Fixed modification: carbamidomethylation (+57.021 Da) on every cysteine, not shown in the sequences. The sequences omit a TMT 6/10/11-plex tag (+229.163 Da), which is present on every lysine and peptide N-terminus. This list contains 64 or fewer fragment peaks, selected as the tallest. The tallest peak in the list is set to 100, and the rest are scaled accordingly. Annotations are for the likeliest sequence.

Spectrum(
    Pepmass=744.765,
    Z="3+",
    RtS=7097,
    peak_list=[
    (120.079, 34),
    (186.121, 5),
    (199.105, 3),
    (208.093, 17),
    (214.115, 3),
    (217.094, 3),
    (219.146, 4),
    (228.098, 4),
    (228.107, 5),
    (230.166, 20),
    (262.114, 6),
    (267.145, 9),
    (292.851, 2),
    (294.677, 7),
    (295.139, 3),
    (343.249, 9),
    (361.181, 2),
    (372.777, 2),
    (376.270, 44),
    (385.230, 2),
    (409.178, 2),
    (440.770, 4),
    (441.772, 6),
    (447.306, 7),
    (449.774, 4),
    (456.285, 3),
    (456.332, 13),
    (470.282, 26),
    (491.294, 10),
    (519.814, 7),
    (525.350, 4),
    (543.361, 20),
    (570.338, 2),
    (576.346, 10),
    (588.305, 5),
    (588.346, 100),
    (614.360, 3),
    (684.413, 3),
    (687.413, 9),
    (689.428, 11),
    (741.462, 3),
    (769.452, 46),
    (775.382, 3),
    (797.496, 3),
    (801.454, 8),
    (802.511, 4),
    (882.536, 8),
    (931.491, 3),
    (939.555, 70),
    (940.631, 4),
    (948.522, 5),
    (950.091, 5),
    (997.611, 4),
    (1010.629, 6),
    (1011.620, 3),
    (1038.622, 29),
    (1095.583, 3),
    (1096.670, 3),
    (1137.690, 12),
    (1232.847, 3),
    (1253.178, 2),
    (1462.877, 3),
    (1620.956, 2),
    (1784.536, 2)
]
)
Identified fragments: 376.27: y1 +K, 491.29: y2 +D, 588.35: y3 +P, 294.68: y3++, 687.41: y4 +V, 801.45: y5 +N, 948.52: y6 +F, 1095.58: y7 +F, 343.25: b1 +L, 456.33: b2 +I, 543.36: b3 +S, 769.45: b5 +PE, 882.54: b6 +L, 939.56: b7 +G, 1038.62: b8 +V, 1137.69: b9 +V, 570.34: y3-H2O, 931.49: y6-NH3, 525.35: b3-H2O, 741.46: a5, 1010.63: a8, 186.12: internal NV-CO, 214.12: internal NV, 262.11: internal FN, 267.15: internal FF-CO, 295.14: internal FF, 361.18: internal FNV, 409.18: internal FFN, 120.08: immonium F, 230.17: cleaved tag
Interpretation: LISPELGVVFFNVPDK (99%)
Molecular formula: C101[13C]8H172N20[15N]2O27; Share of listed intensity explained: 74%; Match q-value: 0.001; Source protein: Microtubule-associated protein 1A (Map1a, Q9QYR6); Protein's organism: Mus musculus; Measured neutral mass: 2231.273 Da; Cleavage: one end was not made by the enzyme

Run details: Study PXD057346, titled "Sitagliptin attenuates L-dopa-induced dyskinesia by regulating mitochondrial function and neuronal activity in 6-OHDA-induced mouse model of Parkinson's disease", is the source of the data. Source organism: Mus musculus. Experimental condition: run type: fraction series; material: striatum; mixed conditions: vehicle + L-dopa and sitagliptin + L-dopa; fraction: fraction 01. Enzymatic digestion was performed using trypsin. Which instrument and fragmentation? Orbitrap Exploris 240 and HCD.